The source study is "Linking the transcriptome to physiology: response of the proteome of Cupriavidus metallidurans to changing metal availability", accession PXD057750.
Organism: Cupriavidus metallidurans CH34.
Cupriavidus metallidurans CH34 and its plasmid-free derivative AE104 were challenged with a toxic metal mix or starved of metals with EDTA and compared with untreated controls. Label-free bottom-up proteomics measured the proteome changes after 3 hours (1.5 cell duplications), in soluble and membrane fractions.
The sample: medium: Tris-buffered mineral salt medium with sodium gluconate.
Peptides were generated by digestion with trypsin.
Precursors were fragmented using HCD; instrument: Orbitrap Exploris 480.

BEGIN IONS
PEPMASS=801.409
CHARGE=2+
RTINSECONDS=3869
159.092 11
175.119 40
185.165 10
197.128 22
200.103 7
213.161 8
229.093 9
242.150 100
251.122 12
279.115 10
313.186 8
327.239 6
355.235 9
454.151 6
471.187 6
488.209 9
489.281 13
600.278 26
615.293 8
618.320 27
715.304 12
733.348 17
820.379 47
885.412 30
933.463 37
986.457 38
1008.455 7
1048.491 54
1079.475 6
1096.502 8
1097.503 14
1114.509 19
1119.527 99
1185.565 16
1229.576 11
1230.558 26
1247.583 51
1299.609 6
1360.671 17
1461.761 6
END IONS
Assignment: AAVLQADLSDEAATAR, secure
Modified residues: none
Share of listed intensity explained: 68%
Observed mass: 1600.803 Da
Residues the ladder does not order: A1-V3, A12-A15
Peak identities: 175.119 [y1] | 489.281 [y5] | 618.320 [y6] | 733.348 [y7] | 820.379 [y8] | 933.463 [y9] | 1048.491 [y10] | 1119.527 [y11] | 1247.583 [y12] | 1360.671 [y13] | 242.150 [b3] | 355.235 [b4] | 1229.576 [y12-H2O] | 1230.558 [y12-NH3] | 615.293 [y12-H2O^2] | 327.239 [a4] | 185.165 [int VL-CO] | 200.103 [int QA] | 213.161 [int VL] | 313.186 [int LQA]
Probably co-isolated: STNNAQTGLDYFDR, charge 2, m/z 801.36; its peaks: 488.209 [b5] | 600.278 [y4] | 715.304 [y5] | 885.412 [y7] | 986.457 [y8]